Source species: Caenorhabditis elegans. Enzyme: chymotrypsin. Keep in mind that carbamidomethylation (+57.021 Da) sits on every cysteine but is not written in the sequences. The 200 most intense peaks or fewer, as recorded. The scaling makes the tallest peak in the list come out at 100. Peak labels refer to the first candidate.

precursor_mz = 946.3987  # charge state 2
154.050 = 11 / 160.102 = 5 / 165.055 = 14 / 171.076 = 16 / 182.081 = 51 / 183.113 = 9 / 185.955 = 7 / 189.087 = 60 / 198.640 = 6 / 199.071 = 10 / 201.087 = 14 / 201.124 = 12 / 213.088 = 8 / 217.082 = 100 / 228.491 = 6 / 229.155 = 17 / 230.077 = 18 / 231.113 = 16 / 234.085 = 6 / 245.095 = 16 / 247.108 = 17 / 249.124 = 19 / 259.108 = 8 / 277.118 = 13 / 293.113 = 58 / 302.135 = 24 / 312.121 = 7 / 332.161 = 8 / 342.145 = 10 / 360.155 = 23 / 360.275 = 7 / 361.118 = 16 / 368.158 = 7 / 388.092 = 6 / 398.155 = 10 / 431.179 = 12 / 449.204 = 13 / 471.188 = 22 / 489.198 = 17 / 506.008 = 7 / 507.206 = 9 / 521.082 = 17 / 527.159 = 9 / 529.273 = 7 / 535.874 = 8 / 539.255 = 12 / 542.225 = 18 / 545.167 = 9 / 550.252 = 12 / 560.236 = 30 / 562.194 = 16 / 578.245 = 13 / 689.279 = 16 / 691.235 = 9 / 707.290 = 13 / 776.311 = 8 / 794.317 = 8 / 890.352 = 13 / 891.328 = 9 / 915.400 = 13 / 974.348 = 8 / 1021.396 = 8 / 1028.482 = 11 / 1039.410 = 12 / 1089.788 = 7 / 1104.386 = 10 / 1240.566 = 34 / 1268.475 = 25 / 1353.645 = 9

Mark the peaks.
182.081 = y1; 249.124 = a2; 259.108 = b2-18; 277.118 = b2; 293.113 = y2-18; 302.135 = int. TEA; 360.155 = b3-18; 361.118 = int. MND; 398.155 = y3; 431.179 = int. TEAE; 449.204 = int. FTEA; 489.198 = b4-18; 507.206 = b4; 550.252 = a5; 560.236 = b5-18; 578.245 = b5; 689.279 = b6-18; 707.290 = b6; 776.311 = b7-18; 794.317 = b7; 890.352 = b8-18; 891.328 = b8-17; 1021.396 = b9-18; 1039.410 = b9; 1268.475 = b11

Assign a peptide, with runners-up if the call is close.
EFTEAESNMNDLISEY (0.99)

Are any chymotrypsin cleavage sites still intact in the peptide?
2 altogether: after F2 and L12.

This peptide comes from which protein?
Tubulin beta-2 chain (tbb-2, P52275), residues 407 to 422; it is shared, with other genes numbering 1.

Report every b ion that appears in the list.
b2, b4, b5, b6, b7, b9 and b11.